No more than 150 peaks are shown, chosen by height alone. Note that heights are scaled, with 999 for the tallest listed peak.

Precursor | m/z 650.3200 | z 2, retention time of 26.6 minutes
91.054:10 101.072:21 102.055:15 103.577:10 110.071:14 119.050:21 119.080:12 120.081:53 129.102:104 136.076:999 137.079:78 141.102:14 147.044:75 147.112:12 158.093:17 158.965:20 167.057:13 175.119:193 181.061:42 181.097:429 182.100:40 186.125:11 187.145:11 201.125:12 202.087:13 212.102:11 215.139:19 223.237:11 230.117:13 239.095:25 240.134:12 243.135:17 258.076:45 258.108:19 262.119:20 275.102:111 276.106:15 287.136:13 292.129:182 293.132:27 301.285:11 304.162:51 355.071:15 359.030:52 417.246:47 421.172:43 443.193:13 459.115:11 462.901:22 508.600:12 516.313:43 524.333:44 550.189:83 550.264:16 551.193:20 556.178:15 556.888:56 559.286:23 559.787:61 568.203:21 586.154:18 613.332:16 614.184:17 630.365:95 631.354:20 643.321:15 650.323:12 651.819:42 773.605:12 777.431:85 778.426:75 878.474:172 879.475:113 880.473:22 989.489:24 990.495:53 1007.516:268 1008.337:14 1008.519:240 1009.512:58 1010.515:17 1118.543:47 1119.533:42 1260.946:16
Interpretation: YQETFNVIER picked at isotope +1 - fairly high, 90%
Mods: none
Molecular formula: C58H87N15O19
Calculated mass: 1297.6303 Da
Explained intensity: 63%
Source protein: Delta(3,5)-Delta(2,4)-dienoyl-CoA isomerase, mitochondrial (ECH1, Q13011)
Position in protein: 149-158
Protein's organism: Homo sapiens
Precursor neutral mass: 1298.625 Da (M+1 peak)
Order taken from the database: Y1-Q2, F5-N6
Ion assignments: y1 at 175.119, y2 at 304.162, y3 at 417.246, y4 at 516.313, y6 at 777.431, y7 at 878.474, y8 at 1007.516, b2 at 292.129, b3 at 421.172, y1-NH3 at 158.093, y2-NH3 at 287.136, y5-NH3 at 613.332, y8-NH3 at 990.495, y9-NH3 at 1118.543, y9-H2O++ at 559.286, b2-NH3 at 275.102, int(IE-CO) at 215.139, int(IE) at 243.135, int(QE) at 258.108, int(FN) at 262.119, Imm-Q at 101.072, Imm-E at 102.055, Imm-F at 120.081, Imm-Y at 136.076, Imm-Y 13C at 137.079, b2-NH3 13C at 276.106, b2 13C at 293.132, y9-H2O++ 13C at 559.787, y7 13C at 879.475, y7 13C2 at 880.473, y8 13C at 1008.519

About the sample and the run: The origin of the sample is Homo sapiens. Conditions of this sample: material: lung tissue; clinical group: adjacent non-tumor lung; method: label-free LC-MS/MS, Q Exactive, basic reversed-phase fractionation; fraction: bRPLC fraction 10. The digest was prepared with trypsin. Precursors were fragmented using HCD.